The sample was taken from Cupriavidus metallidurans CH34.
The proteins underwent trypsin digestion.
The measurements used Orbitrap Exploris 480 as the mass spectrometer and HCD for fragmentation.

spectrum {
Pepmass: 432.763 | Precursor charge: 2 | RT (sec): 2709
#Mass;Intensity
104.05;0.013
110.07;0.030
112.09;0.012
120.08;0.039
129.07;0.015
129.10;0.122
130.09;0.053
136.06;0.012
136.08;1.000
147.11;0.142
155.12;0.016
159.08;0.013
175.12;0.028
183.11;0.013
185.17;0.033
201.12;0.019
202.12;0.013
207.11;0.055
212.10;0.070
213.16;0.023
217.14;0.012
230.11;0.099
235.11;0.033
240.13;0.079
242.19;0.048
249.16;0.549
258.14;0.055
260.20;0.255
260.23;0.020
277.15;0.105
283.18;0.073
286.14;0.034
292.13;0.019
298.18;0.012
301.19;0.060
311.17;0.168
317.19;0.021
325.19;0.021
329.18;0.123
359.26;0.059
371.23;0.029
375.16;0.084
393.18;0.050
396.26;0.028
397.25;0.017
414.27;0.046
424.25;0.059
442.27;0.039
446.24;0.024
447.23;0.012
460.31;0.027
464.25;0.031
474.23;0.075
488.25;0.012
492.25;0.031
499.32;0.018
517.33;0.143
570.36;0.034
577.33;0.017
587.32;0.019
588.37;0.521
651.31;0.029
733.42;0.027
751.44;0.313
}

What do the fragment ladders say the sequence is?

In neutral form, the 2+ precursor at m/z 432.763 has a mass of 863.511 Da.

y series, C-terminal end first, starting from the mass of water plus a proton (19.018):
y1 147.11: +128.09 = K
y2 260.20: +113.09 = L/I
y3 359.26: +99.06 = V
y4 460.31: +101.05 = T
y5 517.33: +57.02 = G
y6 588.37: +71.04 = A
y7 751.44: +163.07 = Y
What remains between the final y ion and the whole peptide (MH+)? 113.08 = L/I

Spectrum assigned to IYAGTVLK (calc. 863.512 Da). The steps do not tell L from I, so the letters chosen there are not shown by the ladders.

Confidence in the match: 99%
Assigned peaks: 147.11 is y1+, 260.20 is y2+, 359.26 is y3+, 460.31 is y4+, 517.33 is y5+, 588.37 is y6+, 751.44 is y7+, 277.15 is b2+, 129.10 is y1-H2O+, 130.09 is y1-NH3+, 242.19 is y2-H2O+, 499.32 is y5-H2O+, 570.36 is y6-H2O+, 733.42 is y7-H2O+, 488.25 is b5-H2O+, 587.32 is b6-H2O+, 249.16 is a2+, 424.25 is precursor-NH3++, 129.07 is internal-AG, 159.08 is internal-GT, 183.11 is internal-TV-H2O, 185.17 is internal-VL-CO, 201.12 is internal-TV, 207.11 is internal-YA-CO, 212.10 is internal-AGT-H2O, 213.16 is internal-VL, 230.11 is internal-AGT, 235.11 is internal-YA, 240.13 is internal-GTV-H2O, 258.14 is internal-GTV, 292.13 is internal-YAG, 329.18 is internal-AGTV, 371.23 is internal-GTVL, 393.18 is internal-YAGT, 136.08 is imm(Y)